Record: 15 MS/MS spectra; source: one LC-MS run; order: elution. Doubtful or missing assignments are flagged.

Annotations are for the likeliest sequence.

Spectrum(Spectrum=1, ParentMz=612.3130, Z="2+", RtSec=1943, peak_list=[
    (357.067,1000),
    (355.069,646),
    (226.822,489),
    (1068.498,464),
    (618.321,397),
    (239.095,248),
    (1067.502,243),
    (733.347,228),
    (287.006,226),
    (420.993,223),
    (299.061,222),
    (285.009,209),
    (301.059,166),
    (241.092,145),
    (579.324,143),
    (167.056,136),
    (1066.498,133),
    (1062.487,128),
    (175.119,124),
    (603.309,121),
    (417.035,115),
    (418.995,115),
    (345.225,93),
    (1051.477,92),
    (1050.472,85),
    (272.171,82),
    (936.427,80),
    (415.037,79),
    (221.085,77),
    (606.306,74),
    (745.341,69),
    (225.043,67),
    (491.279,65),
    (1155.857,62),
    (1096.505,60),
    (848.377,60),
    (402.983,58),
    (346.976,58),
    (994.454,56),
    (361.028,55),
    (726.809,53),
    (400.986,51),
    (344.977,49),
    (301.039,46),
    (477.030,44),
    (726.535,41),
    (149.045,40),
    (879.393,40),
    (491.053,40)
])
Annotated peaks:
y1 +R 175.119
y3 +GL 345.225
y6 +GSE 618.321
y7 +N(+0.98) 733.347
y8 +D 848.377
b2 +(+304.21)-AD 491.279
b3 +N(+0.98) 606.306
b6 +GSE 879.393
b7 +G 936.427
parent-H2O^2 603.309
Peptide: (+304.21)-ADN(+0.98)GSEGLR 0.99
PTMs: a TMTpro tag on the N-terminus and deamidation on N3
Elemental formula: C43[13C]7H83N13[15N]2O20

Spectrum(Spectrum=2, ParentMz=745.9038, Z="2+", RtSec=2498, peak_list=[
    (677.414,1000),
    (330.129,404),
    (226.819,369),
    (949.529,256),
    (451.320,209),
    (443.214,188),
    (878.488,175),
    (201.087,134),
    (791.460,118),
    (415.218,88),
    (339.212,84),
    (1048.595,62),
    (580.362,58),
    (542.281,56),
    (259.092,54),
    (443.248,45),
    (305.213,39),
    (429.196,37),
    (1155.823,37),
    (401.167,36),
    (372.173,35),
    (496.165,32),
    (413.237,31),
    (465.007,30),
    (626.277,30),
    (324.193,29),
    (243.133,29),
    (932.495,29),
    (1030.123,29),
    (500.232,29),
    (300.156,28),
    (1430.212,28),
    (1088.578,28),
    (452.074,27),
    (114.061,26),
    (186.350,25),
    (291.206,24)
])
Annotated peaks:
y1 +K(+304.21) 451.320
y2 +E 580.362
y3 +P 677.414
y4 +N 791.460
y5 +S 878.488
y6 +A 949.529
y7 +V 1048.595
b2 +AE 201.087
b3 +E 330.129
b4 +I 443.214
b5 +V 542.281
y6-NH3 932.495
a4 415.218
int EI 243.133
int EE 259.092
int EIVA 413.237
intact tag 305.213
Peptide: AEEIVASNPEK(+304.21) 0.99
PTMs: a TMTpro tag on K11
Elemental formula: C58[13C]7H108N14[15N]2O23

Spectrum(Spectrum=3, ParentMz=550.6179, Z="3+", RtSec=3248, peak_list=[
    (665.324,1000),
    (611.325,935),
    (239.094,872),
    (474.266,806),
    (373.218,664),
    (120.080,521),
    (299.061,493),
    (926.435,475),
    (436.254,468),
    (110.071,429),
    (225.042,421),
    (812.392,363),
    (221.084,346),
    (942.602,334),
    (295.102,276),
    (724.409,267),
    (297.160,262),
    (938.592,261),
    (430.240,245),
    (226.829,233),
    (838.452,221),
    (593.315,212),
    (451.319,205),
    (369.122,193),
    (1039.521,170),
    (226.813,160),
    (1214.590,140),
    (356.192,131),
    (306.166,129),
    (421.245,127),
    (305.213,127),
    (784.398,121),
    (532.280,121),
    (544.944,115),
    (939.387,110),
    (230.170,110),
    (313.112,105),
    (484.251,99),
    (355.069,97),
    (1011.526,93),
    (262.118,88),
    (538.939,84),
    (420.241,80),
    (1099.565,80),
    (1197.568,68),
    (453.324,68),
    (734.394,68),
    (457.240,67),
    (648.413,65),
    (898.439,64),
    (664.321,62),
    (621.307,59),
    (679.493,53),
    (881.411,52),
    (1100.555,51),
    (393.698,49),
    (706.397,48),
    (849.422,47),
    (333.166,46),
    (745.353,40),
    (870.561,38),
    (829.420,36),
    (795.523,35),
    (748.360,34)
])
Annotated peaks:
y3 +PTR 373.218
y4 +T 474.266
y5 +H 611.325
y5^2 306.166
y6 +L 724.409
y7 +N 838.452
y9 +NF 1099.565
y10 +N(+0.98) 1214.590
b1 +(+304.21)-M 436.254
b3 +N(+0.98)N 665.324
b4 +F 812.392
b5 +N 926.435
b6 +L 1039.521
y3-NH3 356.192
y4-NH3 457.240
y5-H2O 593.315
y5-H2O^2 297.160
y6-H2O 706.397
y10-NH3 1197.568
a4 784.398
a5 898.439
a6 1011.526
parent-NH3^3 544.944
int NF 262.118
Imm-H 110.071
Imm-F 120.080
intact tag 305.213
Peptide: (+304.21)-MN(+0.98)NFNLHTPTR 0.55; (+304.21)-MNN(+0.98)FNLHTPTR 0.40

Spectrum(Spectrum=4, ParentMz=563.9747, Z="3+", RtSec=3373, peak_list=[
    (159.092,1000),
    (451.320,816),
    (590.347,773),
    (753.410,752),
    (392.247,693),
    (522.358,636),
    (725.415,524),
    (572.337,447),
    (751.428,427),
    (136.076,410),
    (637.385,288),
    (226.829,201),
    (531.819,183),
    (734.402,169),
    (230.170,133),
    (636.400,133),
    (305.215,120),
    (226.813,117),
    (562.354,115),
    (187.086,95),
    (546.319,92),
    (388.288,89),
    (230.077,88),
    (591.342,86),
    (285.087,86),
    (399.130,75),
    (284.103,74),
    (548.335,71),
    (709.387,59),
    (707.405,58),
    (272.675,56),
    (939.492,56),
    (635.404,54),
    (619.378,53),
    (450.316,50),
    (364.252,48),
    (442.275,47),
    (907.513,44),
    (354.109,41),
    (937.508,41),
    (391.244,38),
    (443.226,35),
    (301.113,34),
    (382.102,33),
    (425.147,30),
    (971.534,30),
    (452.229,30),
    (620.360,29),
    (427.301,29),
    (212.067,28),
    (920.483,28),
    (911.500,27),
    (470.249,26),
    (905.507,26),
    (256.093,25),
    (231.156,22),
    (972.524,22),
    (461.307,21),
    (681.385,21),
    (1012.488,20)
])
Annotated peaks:
y1 +K(+304.21) 451.320
y2 +A 522.358
y3 +N(+0.98) 637.385
y4 +N 751.428
y5 +W 937.508
b1 +(+304.21)-S 392.247
b3 +PT 590.347
b4 +Y 753.410
b5 +W 939.492
y3-H2O 619.378
y3-NH3 620.360
y4-NH3 734.402
y5-NH3 920.483
b3-H2O 572.337
a1 364.252
a2 461.307
a3 562.354
a4 725.415
a5 911.500
int NN(+0.98) 230.077
int NN(+0.98)A 301.113
Imm-Y 136.076
Imm-W 159.092
intact tag 305.215
Peptide: (+304.21)-SPTYWNN(+0.98)AK(+304.21) 0.85; (+304.21)-SPTYWN(+0.98)NAK(+304.21) 0.10
PTMs: a TMTpro tag on the N-terminus, deamidation on N7 and a TMTpro tag on K9
Elemental formula: C65[13C]14H118N14[15N]4O22

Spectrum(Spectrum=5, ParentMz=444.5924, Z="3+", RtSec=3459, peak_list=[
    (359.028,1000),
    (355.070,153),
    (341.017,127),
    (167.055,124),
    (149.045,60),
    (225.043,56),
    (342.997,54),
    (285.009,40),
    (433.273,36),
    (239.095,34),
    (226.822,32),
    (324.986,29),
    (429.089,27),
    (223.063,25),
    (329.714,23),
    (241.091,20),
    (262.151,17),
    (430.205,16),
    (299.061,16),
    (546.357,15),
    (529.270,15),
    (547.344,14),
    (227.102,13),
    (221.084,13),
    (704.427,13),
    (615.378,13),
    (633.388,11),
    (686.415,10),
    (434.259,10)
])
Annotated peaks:
y2 +SR 262.151
y4 +AD(-18.01) 430.205
y5 +V 529.270
b2 +(+304.21)-GA 433.273
b3 +L 546.357
b4 +S 633.388
b5 +A 704.427
b4-H2O 615.378
b5-H2O 686.415
Peptide: (+304.21)-GALSAVVAD(-18.01)SR 0.35

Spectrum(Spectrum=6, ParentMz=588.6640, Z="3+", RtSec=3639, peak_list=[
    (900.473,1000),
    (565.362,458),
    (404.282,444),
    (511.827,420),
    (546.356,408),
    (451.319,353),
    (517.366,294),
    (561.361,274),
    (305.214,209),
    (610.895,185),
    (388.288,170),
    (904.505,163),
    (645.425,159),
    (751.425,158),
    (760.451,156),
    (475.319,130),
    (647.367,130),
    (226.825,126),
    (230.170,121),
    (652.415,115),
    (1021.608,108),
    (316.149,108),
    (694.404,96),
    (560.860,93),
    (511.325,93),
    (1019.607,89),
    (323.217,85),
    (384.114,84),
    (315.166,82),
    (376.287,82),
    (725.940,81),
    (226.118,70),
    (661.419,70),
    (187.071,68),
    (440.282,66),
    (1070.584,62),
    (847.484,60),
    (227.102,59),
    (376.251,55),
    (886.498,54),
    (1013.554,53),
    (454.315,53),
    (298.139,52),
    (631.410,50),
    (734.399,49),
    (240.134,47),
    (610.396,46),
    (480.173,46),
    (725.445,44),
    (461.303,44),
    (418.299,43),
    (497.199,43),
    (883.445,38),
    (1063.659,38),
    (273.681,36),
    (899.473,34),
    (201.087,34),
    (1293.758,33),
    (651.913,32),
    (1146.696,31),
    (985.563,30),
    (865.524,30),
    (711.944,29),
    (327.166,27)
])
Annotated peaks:
y1 +K(+304.21) 451.319
y2 +N 565.362
y3 +E 694.404
y4 +G 751.425
b1 +(+304.21)-V 404.282
b2 +L 517.366
b3 +N 631.410
b6 +N(-17.03)GD 900.473
b7 +L 1013.554
b8 +G 1070.584
y4-NH3 734.399
y5-NH3 847.484
b6-NH3 883.445
a1 376.287
a7 985.563
int NN(-17.03)GD 384.114
intact tag 305.214
Peptide: (+304.21)-VLNN(-17.03)GDLGENK(+304.21) 0.70

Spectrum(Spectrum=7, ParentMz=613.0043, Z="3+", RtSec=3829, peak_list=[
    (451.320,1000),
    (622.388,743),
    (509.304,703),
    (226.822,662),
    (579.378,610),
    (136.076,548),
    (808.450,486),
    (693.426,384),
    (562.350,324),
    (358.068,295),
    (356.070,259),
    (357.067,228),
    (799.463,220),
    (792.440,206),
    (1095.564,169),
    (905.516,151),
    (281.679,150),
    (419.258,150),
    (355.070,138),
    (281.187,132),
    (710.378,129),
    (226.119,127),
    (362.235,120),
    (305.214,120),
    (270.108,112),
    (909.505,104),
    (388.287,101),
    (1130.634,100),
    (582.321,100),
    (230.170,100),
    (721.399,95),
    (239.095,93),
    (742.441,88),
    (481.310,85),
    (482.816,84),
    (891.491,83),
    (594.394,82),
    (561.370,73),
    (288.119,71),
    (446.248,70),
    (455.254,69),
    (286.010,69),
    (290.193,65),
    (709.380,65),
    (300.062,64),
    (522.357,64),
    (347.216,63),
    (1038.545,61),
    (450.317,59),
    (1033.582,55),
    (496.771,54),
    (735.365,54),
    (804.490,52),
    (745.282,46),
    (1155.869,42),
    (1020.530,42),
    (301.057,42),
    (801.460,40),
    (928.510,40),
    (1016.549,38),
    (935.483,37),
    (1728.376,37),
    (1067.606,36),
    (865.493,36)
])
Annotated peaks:
y1 +K(+304.21) 451.320
y2 +Q 579.378
y2^2 290.193
y3 +Y 742.441
y4 +G 799.463
y5 +E 928.510
b1 +(+304.21)-G 362.235
b2 +F 509.304
b3 +I 622.388
b4 +A 693.426
b5 +D 808.450
b6 +T 909.505
b7 +E 1038.545
b8 +G 1095.564
y2-H2O 561.370
y2-NH3 562.350
y2-NH3^2 281.679
b6-H2O 891.491
b7-H2O 1020.530
a2 481.310
a3 594.394
int ADT-H2O 270.108
int ADT 288.119
Imm-Y 136.076
intact tag 305.214
Peptide: (+304.21)-GFIADTEGYQK(+304.21) 0.99
PTMs: a TMTpro tag on the N-terminus and a TMTpro tag on K11
Elemental formula: C71[13C]14H131N15[15N]4O25
Protein: Aconitate hydratase A (leuC, Q6MJJ3)

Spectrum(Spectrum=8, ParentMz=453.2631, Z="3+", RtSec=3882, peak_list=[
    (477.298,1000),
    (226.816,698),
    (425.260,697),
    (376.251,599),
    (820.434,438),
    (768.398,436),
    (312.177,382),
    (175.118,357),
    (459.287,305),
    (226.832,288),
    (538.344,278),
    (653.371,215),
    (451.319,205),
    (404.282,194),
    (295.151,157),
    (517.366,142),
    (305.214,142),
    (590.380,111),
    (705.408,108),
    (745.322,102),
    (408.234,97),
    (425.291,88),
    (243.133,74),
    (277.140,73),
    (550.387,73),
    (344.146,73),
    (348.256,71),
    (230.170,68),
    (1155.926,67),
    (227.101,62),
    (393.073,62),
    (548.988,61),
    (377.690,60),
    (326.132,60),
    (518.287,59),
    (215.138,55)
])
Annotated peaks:
y1 +R 175.118
y2 +H 312.177
y3 +L 425.260
y4 +I 538.344
y5 +D 653.371
y6 +D 768.398
b1 +(+304.21)-A 376.251
b2 +T 477.298
b3 +L 590.380
b4 +D 705.408
b5 +D 820.434
y2-NH3 295.151
y3-NH3 408.234
b2-H2O 459.287
a1 348.256
int TL 215.138
int LDD 344.146
intact tag 305.214
Peptide: (+304.21)-ATLDDILHR 0.99
PTMs: a TMTpro tag on the N-terminus
Elemental formula: C53[13C]7H101N15[15N]2O18

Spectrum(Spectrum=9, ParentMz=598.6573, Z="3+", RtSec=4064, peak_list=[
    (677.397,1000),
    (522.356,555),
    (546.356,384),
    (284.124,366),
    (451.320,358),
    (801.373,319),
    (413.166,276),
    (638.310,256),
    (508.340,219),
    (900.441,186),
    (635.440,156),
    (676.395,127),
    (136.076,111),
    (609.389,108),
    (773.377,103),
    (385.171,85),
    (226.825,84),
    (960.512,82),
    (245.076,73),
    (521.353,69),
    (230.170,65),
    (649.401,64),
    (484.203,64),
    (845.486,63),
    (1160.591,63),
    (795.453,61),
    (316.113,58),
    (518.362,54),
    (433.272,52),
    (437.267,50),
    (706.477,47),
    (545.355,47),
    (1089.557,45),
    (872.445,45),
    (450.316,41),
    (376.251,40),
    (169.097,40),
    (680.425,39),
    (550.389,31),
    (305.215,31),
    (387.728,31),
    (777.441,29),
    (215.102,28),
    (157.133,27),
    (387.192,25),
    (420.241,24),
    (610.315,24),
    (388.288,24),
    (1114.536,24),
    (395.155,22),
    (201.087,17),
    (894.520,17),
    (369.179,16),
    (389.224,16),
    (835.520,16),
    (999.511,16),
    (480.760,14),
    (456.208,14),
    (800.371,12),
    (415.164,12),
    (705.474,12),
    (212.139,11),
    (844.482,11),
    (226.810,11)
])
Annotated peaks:
y1 +K(+304.21) 451.320
y2 +G 508.340
y3 +T 609.389
y4 +A 680.425
y5 +D 795.453
y6 +V 894.520
b1 +(+304.21)-D 420.241
b2 +W(+31.99) 638.310
b3 +Y 801.373
b4 +V 900.441
b5 +V 999.511
b6 +D 1114.536
y5-H2O 777.441
y5-H2O^2 389.224
a2 610.315
a3 773.377
a4 872.445
Imm-Y 136.076
intact tag 305.215
Peptide: (+304.21)-DW(+31.99)YVVDATGK(+304.21) 0.90
PTMs: a TMTpro tag on the N-terminus, dioxidation on W2 and a TMTpro tag on K10
Elemental formula: C69[13C]14H126N14[15N]4O25

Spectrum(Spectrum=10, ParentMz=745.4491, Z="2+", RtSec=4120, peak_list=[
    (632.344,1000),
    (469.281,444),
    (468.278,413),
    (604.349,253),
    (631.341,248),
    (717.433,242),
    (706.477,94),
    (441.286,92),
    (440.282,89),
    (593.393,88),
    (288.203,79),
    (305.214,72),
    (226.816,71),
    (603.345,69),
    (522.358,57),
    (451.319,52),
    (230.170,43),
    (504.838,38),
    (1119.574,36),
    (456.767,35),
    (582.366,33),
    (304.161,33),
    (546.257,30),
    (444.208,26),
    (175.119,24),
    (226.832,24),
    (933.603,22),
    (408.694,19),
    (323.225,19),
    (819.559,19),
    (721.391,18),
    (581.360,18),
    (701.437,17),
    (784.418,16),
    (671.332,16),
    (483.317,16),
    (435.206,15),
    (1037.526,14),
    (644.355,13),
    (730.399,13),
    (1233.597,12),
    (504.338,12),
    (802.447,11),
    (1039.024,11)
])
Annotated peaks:
y1 +K(+304.21) 451.319
y2 +A 522.358
y3 +A 593.393
y4 +I 706.477
y5 +I 819.559
y6 +N 933.603
b5 444.208
b7 +LN 671.332
b8 +I 784.418
intact tag 305.214
Peptide: LADSGLNIIAAK(+304.21) 0.90
PTMs: a TMTpro tag on K12
Elemental formula: C60[13C]7H117N15[15N]2O20

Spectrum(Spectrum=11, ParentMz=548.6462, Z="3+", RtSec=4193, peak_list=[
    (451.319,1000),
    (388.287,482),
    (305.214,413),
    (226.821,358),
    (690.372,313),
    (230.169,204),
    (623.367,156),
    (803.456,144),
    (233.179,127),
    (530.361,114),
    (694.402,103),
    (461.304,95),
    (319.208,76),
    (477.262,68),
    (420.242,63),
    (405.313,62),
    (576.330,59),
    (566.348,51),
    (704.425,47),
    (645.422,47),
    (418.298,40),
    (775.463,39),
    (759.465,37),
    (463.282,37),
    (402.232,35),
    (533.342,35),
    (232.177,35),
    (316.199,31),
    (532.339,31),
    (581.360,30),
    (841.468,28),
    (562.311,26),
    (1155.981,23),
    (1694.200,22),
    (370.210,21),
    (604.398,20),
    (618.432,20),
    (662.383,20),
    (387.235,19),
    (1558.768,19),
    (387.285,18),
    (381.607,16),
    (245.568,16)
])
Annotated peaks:
y1 +K(+304.21) 451.319
y2 +D 566.348
y3 +G 623.367
y4 +A 694.402
y5 +F 841.468
b1 +(+304.21)-N(+0.98) 420.242
b2 +G 477.262
b3 +V 576.330
b4 +N 690.372
b5 +L 803.456
a5 775.463
intact tag 305.214
Peptide: (+304.21)-N(+0.98)GVNLFAGDK(+304.21) 0.99
PTMs: a TMTpro tag on the N-terminus, deamidation on N1 and a TMTpro tag on K10
Elemental formula: C61[13C]14H120N14[15N]4O22

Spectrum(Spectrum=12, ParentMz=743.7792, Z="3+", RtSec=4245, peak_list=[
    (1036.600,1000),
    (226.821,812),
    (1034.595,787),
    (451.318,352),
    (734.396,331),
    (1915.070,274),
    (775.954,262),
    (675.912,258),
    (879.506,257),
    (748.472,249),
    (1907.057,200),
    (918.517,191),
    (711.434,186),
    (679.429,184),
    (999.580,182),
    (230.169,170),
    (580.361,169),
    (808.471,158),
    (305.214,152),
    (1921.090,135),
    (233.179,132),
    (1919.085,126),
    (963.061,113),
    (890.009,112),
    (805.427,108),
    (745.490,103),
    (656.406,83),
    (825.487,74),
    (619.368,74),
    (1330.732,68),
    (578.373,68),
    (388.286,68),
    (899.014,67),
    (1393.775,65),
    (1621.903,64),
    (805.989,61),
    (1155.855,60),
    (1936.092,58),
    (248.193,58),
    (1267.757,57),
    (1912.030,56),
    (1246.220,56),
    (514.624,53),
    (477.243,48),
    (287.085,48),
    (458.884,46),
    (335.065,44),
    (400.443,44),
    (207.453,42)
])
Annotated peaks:
y1 +K(+304.21) 451.318
y2 +Q(+0.98) 580.361
y3 +V 679.429
y4 +E 808.471
y5 +A 879.506
y6^2 +K(+304.21) 656.406
y8^2 +AL 748.472
y9^2 +D 805.989
b4 619.368
b5 +D 734.396
b6 +A 805.427
b7 +L 918.517
b8^2 +K(+304.21) 675.912
b9^2 +A 711.434
b10^2 +E 775.954
b11^2 +V 825.487
b12^2 +Q(+0.98) 890.009
intact tag 305.214
Peptide: (+304.21)-GSGIDALK(+304.21)AEVQ(+0.98)K(+304.21) 0.99
PTMs: a TMTpro tag on the N-terminus, a TMTpro tag on K8, deamidation on Q12 and a TMTpro tag on K13
Elemental formula: C80[13C]21H172N18[15N]6O30
Protein: Small ribosomal subunit protein uS3 (rpsC, Q6MJ20)

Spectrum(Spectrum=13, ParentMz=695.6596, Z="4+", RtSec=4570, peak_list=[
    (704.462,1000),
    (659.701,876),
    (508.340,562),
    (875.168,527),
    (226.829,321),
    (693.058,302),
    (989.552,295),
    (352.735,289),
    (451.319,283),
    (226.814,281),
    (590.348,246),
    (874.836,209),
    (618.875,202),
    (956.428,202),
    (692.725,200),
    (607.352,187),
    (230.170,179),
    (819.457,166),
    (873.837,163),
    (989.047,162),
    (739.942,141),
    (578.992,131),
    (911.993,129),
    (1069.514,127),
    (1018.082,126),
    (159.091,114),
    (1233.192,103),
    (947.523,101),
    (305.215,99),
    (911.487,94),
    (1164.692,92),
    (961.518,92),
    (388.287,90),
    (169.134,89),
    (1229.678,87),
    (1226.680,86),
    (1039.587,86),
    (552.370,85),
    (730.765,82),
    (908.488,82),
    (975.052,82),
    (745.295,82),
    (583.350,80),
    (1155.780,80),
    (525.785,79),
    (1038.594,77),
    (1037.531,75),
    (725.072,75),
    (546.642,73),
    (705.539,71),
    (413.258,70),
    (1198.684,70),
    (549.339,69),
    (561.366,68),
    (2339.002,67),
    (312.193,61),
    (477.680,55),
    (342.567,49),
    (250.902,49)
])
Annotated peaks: no assignments
Peptide: no peptide assigned

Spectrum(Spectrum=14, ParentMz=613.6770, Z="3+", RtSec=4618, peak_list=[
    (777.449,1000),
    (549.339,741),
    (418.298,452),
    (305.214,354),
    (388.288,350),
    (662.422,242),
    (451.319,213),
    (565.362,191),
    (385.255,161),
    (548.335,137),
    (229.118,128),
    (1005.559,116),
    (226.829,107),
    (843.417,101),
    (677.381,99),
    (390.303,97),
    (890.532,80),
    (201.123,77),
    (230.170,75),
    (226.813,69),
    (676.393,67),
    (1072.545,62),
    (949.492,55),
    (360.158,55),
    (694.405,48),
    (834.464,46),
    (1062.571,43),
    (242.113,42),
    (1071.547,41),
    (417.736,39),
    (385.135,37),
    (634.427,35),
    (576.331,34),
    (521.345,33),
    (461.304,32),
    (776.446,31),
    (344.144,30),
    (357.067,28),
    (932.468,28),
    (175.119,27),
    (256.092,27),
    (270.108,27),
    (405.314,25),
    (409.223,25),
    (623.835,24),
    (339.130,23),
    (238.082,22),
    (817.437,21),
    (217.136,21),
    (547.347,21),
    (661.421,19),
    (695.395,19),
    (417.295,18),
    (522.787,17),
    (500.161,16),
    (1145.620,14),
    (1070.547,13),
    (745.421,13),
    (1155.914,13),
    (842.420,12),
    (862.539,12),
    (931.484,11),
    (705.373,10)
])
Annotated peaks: no assignments
Peptide: no confident match

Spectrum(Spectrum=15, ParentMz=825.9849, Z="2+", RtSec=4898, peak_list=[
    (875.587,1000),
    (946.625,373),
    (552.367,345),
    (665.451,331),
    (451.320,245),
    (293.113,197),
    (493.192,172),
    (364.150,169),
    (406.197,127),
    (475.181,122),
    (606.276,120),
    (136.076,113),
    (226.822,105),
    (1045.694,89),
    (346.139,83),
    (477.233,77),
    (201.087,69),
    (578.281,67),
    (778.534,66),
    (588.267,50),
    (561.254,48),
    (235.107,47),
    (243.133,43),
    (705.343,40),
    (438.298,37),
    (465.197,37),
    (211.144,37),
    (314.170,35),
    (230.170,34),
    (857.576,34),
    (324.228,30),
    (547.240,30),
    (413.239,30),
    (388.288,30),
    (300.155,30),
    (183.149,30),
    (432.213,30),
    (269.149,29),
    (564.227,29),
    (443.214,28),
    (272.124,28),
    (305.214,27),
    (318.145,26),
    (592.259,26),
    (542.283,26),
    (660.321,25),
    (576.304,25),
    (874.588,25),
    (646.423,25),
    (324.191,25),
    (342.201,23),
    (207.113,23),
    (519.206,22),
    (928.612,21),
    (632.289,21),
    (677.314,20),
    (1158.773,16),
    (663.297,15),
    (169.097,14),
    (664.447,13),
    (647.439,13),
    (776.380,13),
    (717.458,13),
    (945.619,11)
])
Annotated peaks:
y1 +K(+304.21) 451.320
y2 +T 552.367
y3 +L 665.451
y4 +I 778.534
y5 +P 875.587
y6 +A 946.625
y7 +V 1045.694
y8 +L 1158.773
b2 +EA 201.087
b3 +Y 364.150
b4 +E 493.192
b5 +L 606.276
b6 +V 705.343
b7 +A 776.380
y3-H2O 647.439
y5-H2O 857.576
y6-H2O 928.612
b3-H2O 346.139
b4-H2O 475.181
b5-H2O 588.267
a4 465.197
a5 578.281
int AP 169.097
int PI-CO 183.149
int AY-CO 207.113
int PI 211.144
int AY 235.107
int EL 243.133
int YE 293.113
int ELV-H2O 324.191
int PIL 324.228
int ELV 342.201
int YEL 406.197
int ELVA 413.239
int AYEL 477.233
Imm-Y 136.076
intact tag 305.214
Peptide: EAYELVAPILTK(+304.21) 0.99
PTMs: a TMTpro tag on K12
Elemental formula: C71[13C]7H128N14[15N]2O22

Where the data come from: Digestion protease: trypsin. Run on Orbitrap Fusion Lumos.